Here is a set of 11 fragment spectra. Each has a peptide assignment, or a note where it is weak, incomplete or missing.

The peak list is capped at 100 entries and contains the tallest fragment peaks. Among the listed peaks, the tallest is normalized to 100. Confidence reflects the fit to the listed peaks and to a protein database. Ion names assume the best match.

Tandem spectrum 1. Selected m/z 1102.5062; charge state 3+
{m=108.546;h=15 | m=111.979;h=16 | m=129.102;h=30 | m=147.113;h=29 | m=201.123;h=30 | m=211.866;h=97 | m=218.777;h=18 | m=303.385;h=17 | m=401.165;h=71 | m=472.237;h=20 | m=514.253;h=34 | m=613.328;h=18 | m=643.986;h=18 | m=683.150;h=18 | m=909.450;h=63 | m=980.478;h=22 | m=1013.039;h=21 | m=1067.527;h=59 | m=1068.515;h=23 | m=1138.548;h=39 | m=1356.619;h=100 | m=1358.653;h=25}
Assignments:
1356.619: y13
401.165: b4
909.450: y8
1067.527: y10
1138.548: y11
514.253: b5
201.123: a2
129.102: y1-H2O
147.113: y1
980.478: y9
613.328: b6
Best candidate: LDGDIVEDAKFEGEGC[+71.0371]SISMASASMMTQAIK - probable, 90%

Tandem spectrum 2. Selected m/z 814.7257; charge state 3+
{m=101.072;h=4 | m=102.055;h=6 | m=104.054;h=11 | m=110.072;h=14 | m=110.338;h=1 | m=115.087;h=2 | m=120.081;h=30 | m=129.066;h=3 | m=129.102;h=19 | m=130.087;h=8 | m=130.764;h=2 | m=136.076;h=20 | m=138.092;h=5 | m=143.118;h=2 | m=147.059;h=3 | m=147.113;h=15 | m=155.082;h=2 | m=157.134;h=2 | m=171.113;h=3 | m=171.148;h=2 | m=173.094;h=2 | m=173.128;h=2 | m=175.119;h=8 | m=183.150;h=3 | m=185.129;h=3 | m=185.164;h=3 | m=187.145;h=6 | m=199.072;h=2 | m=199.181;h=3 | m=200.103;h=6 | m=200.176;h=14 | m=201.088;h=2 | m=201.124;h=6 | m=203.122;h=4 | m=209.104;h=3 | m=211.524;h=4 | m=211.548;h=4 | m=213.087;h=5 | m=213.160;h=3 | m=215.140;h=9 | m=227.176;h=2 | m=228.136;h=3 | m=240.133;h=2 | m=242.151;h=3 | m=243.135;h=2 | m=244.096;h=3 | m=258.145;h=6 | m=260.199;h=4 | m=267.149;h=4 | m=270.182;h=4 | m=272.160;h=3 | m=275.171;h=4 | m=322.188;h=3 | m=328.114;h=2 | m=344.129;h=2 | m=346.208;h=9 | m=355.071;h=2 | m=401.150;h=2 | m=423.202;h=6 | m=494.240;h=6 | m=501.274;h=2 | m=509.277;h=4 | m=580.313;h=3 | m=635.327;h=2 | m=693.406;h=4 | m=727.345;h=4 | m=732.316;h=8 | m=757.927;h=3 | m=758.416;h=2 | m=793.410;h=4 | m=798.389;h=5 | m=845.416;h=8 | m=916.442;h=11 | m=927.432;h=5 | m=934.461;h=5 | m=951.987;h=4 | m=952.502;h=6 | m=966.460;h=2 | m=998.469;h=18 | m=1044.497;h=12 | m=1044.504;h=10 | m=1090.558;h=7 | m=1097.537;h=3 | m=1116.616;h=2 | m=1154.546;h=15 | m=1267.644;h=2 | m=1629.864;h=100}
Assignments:
136.076: Y immonium
129.102: y1-H2O
998.469: y9
147.113: y1
1154.546: y11
1044.497: b10
916.442: b8
104.054: M immonium
346.208: y3
845.416: b7
732.316: b6
130.087: y1-NH3
1090.558: y11-CH4SO
102.055: E immonium
200.103: internal-AAG
258.145: y2-NH3
927.432: y8
798.389: y7
138.092: y2^2
101.072: Q immonium
727.345: y6
275.171: y2
270.182: internal-IGV
509.277: y4
580.313: y5
228.136: internal-GVA
1097.537: y10
1267.644: y12
Best candidate: MC[+71.0371]NQIAIAAGMIGVAEAM[+15.9949]AYAQK - probable, 90%

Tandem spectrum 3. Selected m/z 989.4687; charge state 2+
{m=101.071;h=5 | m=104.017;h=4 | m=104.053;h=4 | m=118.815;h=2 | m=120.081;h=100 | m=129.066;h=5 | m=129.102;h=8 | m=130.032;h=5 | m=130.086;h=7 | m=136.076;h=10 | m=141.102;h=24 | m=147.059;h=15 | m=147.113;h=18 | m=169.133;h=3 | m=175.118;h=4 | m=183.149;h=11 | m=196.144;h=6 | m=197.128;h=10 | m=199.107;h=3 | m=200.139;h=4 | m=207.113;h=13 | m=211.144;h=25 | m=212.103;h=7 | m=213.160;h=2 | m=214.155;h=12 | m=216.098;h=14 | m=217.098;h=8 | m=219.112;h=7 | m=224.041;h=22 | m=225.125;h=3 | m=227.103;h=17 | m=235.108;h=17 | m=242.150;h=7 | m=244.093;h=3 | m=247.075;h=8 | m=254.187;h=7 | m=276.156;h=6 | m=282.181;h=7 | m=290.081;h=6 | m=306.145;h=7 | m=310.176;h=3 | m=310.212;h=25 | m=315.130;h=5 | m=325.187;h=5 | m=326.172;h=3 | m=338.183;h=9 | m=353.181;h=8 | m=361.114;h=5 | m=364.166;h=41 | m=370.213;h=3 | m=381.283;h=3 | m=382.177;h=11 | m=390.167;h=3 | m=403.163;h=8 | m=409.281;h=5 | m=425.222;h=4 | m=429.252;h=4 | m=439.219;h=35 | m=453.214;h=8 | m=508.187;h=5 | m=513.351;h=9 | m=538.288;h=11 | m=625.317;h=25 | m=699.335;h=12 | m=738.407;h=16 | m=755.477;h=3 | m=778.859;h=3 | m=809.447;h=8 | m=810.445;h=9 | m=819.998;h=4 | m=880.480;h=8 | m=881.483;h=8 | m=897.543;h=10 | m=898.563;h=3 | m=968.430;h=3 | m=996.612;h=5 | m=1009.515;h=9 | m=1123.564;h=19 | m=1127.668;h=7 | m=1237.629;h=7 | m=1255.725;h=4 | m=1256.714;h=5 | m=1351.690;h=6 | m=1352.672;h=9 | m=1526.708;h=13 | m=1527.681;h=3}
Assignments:
120.081: F immonium
364.166: b3-H2O
439.219: y3
625.317: y5
1123.564: y10
147.113: y1
235.108: b2
738.407: y6
216.098: internal-NE-CO
207.113: a2
382.177: b3
538.288: y4
136.076: Y immonium
1009.515: y9
453.214: b4
129.102: y1-H2O
881.483: y8 isotope
809.447: y7
403.163: internal-C[+71.0371]DL
217.098: b2-H2O
880.480: y8
130.086: y1-NH3
306.145: internal-SFA
219.112: internal-FA
276.156: y2
290.081: internal-C[+71.0371]D
508.187: internal-FAC[+71.0371]D
315.130: internal-NEA
425.222: a4
244.093: internal-NE
Best candidate: FSFAC[+71.0371]DLNEAALSVYEK - probable, 90%

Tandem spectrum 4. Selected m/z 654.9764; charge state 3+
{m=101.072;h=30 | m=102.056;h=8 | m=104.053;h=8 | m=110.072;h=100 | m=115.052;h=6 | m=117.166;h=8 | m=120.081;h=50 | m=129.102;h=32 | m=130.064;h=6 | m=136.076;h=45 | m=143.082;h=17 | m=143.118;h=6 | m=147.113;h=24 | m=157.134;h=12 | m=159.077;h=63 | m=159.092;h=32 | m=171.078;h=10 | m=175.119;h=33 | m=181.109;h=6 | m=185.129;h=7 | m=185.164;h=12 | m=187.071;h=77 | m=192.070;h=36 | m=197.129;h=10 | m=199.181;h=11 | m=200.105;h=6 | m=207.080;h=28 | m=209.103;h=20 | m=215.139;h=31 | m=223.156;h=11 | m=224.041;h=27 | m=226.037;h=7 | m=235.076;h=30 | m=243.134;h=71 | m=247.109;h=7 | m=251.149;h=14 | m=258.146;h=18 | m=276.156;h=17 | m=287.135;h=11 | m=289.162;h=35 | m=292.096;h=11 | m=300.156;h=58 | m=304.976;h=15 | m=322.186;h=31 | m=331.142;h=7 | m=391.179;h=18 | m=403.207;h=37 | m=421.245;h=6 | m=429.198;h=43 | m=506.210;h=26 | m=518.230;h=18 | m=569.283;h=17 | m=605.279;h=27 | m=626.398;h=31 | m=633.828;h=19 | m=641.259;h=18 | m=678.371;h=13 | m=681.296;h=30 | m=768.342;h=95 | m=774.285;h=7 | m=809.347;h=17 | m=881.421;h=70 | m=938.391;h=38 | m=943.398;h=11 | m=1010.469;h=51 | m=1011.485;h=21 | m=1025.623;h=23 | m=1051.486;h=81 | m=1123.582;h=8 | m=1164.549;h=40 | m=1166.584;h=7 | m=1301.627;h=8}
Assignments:
110.072: H immonium
1051.486: y8
136.076: Y immonium
1164.549: y9
938.391: y7
403.207: y3
289.162: y2
175.119: y1
159.092: W immonium
322.186: internal-LAH
235.076: b2
101.072: Q immonium
681.296: y5
207.080: a2
391.179: b7-H2O^2
518.230: y4
809.347: y6
292.096: b3
171.078: b2-CH4SO
1301.627: y10
104.053: M immonium
102.056: E immonium
331.142: internal-SGW
Best candidate: M(ox)SGWLAHILEQYDNNR - confident, 99%
Elemental formula: C85H127N25O27S | Error: +1.0 ppm | Bonds covered: 12 of 15 | Residues whose order the peaks leave open: M1-S2, W4-A6

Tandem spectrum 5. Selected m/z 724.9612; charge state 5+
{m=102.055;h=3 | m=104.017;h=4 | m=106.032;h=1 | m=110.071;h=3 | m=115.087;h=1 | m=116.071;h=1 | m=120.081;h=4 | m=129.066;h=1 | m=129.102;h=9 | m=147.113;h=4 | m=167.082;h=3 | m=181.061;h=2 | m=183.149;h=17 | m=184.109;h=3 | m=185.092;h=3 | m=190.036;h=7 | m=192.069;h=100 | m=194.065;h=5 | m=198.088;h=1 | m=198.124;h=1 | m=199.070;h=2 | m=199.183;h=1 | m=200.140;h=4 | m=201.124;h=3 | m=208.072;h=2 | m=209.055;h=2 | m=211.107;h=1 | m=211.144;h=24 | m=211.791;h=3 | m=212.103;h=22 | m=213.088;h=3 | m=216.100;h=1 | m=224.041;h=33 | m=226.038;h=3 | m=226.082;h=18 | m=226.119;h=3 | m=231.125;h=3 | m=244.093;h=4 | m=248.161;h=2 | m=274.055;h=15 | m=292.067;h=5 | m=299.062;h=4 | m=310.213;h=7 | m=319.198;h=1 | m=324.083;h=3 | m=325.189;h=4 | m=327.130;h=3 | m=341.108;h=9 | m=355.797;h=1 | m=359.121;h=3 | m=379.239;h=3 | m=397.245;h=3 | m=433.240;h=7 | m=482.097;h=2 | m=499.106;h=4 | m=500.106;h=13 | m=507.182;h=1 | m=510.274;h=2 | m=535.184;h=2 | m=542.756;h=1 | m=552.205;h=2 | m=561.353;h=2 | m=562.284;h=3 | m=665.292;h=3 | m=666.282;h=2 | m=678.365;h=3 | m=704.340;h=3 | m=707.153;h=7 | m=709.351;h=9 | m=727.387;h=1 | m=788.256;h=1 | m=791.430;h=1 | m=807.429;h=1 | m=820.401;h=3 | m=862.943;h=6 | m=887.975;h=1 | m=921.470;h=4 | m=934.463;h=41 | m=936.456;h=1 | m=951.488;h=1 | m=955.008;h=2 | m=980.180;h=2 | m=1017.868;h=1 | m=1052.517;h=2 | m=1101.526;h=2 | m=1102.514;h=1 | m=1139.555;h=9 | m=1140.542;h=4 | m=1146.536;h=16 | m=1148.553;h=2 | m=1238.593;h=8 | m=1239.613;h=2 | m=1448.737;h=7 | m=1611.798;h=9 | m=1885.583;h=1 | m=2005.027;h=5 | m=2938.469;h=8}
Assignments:
934.463: y8
226.082: b2-H2O
1146.536: y10
129.102: y1-H2O
341.108: b3-H2O
1611.798: y14
709.351: y6
2938.469: y27
433.240: y4
862.943: y15^2
120.081: F immonium
147.113: y1
325.189: internal-PNL
244.093: b2
562.284: y5
110.071: H immonium
359.121: b3
327.130: internal-NDP
102.055: a1
665.292: b6-H2O
248.161: y2
552.205: b5-H2O
955.008: y17^2
980.180: y27^3
666.282: b6-NH3
116.071: y2-NH3^2
1017.868: y28^3
216.100: a2
727.387: y20^3
Best candidate: ENDPNLSGDDVREGLTAIISIKHPDPQFEGQTK - probable, 90%
Elemental formula: C155H246N44O56 | Error: -1.6 ppm | Bonds covered: 15 of 32 | Residues whose order the peaks leave open: E1-N2, P4-N5, S7-E13, G14-T16, A17-I18, S20-H23, P24-D25, P26-Q27, G30-Q31

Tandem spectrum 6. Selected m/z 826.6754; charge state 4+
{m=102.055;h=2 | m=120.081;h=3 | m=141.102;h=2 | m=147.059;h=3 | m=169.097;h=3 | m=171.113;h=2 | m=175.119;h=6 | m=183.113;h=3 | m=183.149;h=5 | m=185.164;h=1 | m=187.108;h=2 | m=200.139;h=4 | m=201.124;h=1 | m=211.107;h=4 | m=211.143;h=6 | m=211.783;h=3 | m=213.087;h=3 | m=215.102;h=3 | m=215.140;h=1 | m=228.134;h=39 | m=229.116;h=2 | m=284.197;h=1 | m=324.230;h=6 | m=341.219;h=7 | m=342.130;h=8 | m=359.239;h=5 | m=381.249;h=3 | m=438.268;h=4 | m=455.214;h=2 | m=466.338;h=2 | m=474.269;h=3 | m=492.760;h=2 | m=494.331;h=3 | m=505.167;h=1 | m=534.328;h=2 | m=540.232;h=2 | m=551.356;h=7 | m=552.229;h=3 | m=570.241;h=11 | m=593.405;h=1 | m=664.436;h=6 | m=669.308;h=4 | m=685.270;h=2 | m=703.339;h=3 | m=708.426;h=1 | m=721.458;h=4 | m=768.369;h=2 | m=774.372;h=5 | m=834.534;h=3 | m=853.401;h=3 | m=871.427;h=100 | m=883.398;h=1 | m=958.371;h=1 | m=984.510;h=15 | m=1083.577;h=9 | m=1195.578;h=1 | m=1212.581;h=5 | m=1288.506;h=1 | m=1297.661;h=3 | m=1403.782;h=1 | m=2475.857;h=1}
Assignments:
871.427: y8
228.134: b2
984.510: y9
570.241: internal-PDEID
1083.577: y10
342.130: internal-PDE
341.219: b3
551.356: b5
211.143: internal-IP
175.119: y1
664.436: b6
324.230: internal-IPI
774.372: y7
183.149: internal-IP-CO
359.239: y3
200.139: a2
721.458: b7
438.268: b4
211.107: b2-NH3
669.308: internal-PDEIDV
834.534: b8
1297.661: y12
703.339: y6
213.087: internal-DP
169.097: internal-PA
494.331: internal-PIIGI
853.401: y8-H2O
474.269: y4
381.249: internal-PIIG
215.102: internal-VD
171.113: internal-IG
455.214: internal-PDEI
102.055: E immonium
141.102: internal-PA-CO
534.328: b5-NH3
187.108: internal-VD-CO
229.116: internal-ID
492.760: y9^2
593.405: internal-PIIGIV
505.167: internal-DTNC[+71.0371]
284.197: internal-IIG
201.124: internal-ID-CO
Best candidate: LNIPIIGIVDTNC[+71.0371]DPDEIDVVIPANDDAIR - probable, 90%

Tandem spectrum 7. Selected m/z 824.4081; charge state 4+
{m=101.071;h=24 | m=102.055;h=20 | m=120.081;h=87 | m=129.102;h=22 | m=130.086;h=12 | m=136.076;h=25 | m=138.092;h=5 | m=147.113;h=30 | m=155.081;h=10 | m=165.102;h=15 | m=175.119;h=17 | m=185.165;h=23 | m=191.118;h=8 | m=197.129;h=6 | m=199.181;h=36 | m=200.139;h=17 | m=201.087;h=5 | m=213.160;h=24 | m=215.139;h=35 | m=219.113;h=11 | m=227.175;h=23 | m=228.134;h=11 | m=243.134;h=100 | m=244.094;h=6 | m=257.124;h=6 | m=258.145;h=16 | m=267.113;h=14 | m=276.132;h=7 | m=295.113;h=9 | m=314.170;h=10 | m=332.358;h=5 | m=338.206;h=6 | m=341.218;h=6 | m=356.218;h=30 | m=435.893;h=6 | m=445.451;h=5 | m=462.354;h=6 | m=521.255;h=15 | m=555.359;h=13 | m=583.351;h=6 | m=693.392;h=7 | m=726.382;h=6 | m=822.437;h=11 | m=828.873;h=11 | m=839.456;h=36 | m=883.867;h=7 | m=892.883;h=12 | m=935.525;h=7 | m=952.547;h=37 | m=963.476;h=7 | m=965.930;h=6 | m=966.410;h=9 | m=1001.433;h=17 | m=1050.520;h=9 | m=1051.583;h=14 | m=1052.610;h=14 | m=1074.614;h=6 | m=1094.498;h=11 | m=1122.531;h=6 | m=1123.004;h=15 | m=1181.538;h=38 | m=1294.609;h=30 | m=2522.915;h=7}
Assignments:
120.081: F immonium
952.547: b8
199.181: a2
839.456: b7
147.113: y1
136.076: Y immonium
101.071: Q immonium
227.175: b2
129.102: y1-H2O
102.055: E immonium
1001.433: y16^2
258.145: y2-H2O
130.086: y1-NH3
822.437: b7-NH3
314.170: internal-LEA
693.392: b6-H2O
935.525: b8-NH3
883.867: y14-NH3^2
583.351: b5
965.930: y15^2
341.218: b3
Best candidate: ILNLEQQLVLEAFQSEYNQTRDEQEEK - probable, 90%
Elemental formula: C142H224N38O52 | Error: -0.6 ppm | Bonds covered: 8 of 26 | Residues whose order the peaks leave open: L4-E5, V9-E11, F13-E26

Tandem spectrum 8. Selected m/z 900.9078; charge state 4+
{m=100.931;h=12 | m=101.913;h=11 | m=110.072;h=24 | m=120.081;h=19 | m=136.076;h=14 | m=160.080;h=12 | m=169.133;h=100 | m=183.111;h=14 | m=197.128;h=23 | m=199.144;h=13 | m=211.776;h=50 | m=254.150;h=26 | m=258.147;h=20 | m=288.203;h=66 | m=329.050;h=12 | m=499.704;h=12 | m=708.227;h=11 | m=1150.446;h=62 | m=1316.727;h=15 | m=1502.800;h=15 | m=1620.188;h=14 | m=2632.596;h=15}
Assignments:
288.203: y2
1150.446: y9
254.150: internal-PVG
110.072: H immonium
258.147: a3
136.076: Y immonium
Best candidate: DGIPVGC[+71.0371]AVEMIHTYSLIHDDLPC[+71.0371]MDDDDLR - possible, 60%

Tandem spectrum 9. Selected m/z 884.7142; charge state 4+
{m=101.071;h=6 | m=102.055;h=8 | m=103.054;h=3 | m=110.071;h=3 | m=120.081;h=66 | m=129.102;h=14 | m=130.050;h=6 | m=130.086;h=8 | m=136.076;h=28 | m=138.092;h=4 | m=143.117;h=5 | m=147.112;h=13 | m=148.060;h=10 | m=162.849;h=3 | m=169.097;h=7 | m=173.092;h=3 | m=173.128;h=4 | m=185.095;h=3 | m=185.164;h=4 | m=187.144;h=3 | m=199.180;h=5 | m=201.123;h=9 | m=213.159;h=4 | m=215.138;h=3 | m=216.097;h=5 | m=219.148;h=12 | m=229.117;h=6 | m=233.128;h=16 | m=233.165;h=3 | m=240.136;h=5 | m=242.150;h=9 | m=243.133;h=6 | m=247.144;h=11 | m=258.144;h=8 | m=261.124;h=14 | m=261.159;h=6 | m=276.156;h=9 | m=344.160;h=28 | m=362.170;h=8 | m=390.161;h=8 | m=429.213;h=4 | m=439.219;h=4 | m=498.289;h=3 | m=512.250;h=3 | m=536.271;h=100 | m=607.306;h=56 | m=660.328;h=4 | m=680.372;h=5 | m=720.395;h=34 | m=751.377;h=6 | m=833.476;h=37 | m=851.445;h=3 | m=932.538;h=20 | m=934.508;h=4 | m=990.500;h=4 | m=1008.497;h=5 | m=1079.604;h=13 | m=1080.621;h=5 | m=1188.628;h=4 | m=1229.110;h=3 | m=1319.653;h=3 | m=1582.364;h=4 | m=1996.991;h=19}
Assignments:
536.271: y4
120.081: F immonium
607.306: y5
833.476: y7
720.395: y6
136.076: Y immonium
344.160: internal-PYT-H2O
932.538: y8
1996.991: b18
233.128: internal-PY-CO
261.124: internal-PY
129.102: y1-H2O
147.112: y1
1079.604: y9
219.148: internal-VF-CO
247.144: internal-VF
242.150: internal-IQ
201.123: internal-TV
276.156: y2
258.144: b2
362.170: internal-PYT
130.086: y1-NH3
102.055: a1
169.097: internal-PA
243.133: internal-IE
751.377: b6
101.071: Q immonium
240.136: b2-H2O
1008.497: b9
216.097: internal-QS
439.219: y3
990.500: b9-H2O
429.213: internal-PAPY
660.328: b12-H2O^2
185.164: internal-VL-CO
213.159: internal-VL
173.128: internal-TV-CO
1229.110: b22^2
1319.653: b12-H2O
215.138: internal-IE-CO
110.071: H immonium
Best candidate: EKIEHNVSALESYIQSPAPYTVFVLLAPYEK - probable, 90%
Elemental formula: C165H251N37O49 | Error: -0.3 ppm | Bonds covered: 13 of 30 | Residues whose order the peaks leave open: E1-K2, I3-N6, V7-A9, L10-A18, P19-V22

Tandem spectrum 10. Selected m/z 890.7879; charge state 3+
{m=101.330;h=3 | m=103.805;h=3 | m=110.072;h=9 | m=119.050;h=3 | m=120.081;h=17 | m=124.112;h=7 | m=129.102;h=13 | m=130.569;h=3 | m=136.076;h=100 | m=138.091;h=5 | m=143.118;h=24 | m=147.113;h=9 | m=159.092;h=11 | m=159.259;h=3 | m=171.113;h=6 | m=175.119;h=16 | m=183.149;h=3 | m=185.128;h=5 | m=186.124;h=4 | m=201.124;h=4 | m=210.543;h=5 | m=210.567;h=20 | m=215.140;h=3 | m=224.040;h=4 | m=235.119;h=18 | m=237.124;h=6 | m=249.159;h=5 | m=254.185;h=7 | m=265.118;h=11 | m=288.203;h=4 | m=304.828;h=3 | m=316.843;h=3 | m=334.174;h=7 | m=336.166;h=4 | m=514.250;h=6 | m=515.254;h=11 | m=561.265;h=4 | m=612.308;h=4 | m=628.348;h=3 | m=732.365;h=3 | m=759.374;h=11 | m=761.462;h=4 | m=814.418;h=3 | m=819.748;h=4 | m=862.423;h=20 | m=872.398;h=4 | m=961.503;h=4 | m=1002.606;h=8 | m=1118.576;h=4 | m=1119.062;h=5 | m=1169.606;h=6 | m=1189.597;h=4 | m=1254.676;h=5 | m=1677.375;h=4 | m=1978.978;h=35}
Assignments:
136.076: Y immonium
1978.978: y16
143.118: a2
120.081: F immonium
175.119: y1
265.118: internal-YT
159.092: W immonium
110.072: H immonium
1002.606: y8
334.174: b3
237.124: internal-YT-CO
171.113: b2
1254.676: y10
201.124: internal-SI
1118.576: y19^2
288.203: y2
961.503: y15^2
561.265: b6-H2O
761.462: y6
Best candidate: GLYTGSIGWFGYNHDLQFNIVIR - probable, 90%
Elemental formula: C126H180N32O33 | Error: +1.1 ppm | Bonds covered: 10 of 22 | Residues whose order the peaks leave open: G1-L2, G5-I7, W9-N13, H14-D15, L16-Q17, F18-V21

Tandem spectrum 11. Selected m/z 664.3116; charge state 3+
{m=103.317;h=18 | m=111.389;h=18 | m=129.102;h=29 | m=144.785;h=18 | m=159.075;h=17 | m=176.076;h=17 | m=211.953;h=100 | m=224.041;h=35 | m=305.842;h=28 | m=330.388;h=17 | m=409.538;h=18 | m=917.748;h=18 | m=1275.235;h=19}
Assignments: none
Best candidate: KNNEM(ox)SVVYYGDGETIR - possible, 60%

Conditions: Sample from Bacillus subtilis subsp. subtilis str. 168. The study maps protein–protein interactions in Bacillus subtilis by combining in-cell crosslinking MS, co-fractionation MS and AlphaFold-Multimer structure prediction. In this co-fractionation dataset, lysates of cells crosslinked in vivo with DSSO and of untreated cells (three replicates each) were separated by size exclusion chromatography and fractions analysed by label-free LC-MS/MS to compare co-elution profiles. Proteins were digested with trypsin. MS instrument: Q Exactive.